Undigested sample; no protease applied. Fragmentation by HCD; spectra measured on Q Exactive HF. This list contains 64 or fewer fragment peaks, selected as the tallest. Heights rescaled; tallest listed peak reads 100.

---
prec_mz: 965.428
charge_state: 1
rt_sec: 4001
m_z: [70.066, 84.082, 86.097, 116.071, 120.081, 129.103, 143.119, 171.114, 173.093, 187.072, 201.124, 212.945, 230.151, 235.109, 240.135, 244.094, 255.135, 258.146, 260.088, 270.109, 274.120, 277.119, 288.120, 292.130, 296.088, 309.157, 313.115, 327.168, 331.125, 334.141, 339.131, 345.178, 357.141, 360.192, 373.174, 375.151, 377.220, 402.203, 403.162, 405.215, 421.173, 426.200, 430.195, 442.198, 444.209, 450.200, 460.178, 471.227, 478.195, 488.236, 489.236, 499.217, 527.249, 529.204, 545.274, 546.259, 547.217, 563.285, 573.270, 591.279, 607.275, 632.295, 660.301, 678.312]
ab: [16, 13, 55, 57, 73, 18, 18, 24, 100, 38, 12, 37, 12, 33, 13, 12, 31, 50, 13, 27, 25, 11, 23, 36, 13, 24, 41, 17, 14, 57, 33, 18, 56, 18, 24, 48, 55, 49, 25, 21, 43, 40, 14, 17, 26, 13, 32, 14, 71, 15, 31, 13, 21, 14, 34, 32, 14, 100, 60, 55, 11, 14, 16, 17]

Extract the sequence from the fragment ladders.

Precursor (1+) at m/z 965.428: neutral mass 964.421 Da.

y series, read from the C-terminus, starting from water plus a proton (19.018):
y1 116.071: +97.053 = P
y2 173.093: +57.022 = G
y3 288.120: +115.027 = D
y4 375.151: +87.031 = S
y5 488.236: +113.085 = L/I
y7 632.295: +144.059 = a gap that could be G + S
End of the y ladder to MH+: 333.13 = a gap that could be F + W, or M(+15.99) + W

b series from the N-terminal end, starting value H+ (1.007):
b 187.072: +186.065 = a gap that could be W, or A + D, or E + G
b 334.141: +147.069 = F
b 421.173: +87.032 = S
b 478.195: +57.022 = G
b 591.279: +113.084 = L/I
b 678.312: +87.033 = S
What remains between the final b ion and the whole peptide (MH+, less water)? 269.11 = a gap (residues unknown)

Sequence with mass gaps: (186.065 Da)FSGLSDGP. I and L are not distinguished.

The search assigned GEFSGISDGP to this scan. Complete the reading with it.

186.065 Da is GE, whose residues add up to 186.064.
The peptide's calculated mass is 964.414 Da.

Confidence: firm, 99%
Peak assignments: immonium P (70.066); immonium L/I (86.097); y1 (116.071); immonium F (120.081); int. GI-CO (143.119); int. GI (171.114); y2 (173.093); b2 (187.072); int. IS (201.124); int. FS (235.109); int. SGI-H2O (240.135); int. SGI (258.146); int. SDG (260.088); y3-H2O (270.109); int. FSG-H2O (274.120); int. EF (277.119); y3 (288.120); int. FSG (292.130); b3 (334.141); int. SGIS (345.178); y4-H2O (357.141); int. GISD (373.174); y4 (375.151); int. FSGI (405.215); b4 (421.173); a5 (450.200); b5 (478.195); y5 (488.236); y6-H2O (527.249); a6 (563.285); b6-H2O (573.270); b6 (591.279); y7 (632.295); b7-H2O (660.301); b7 (678.312)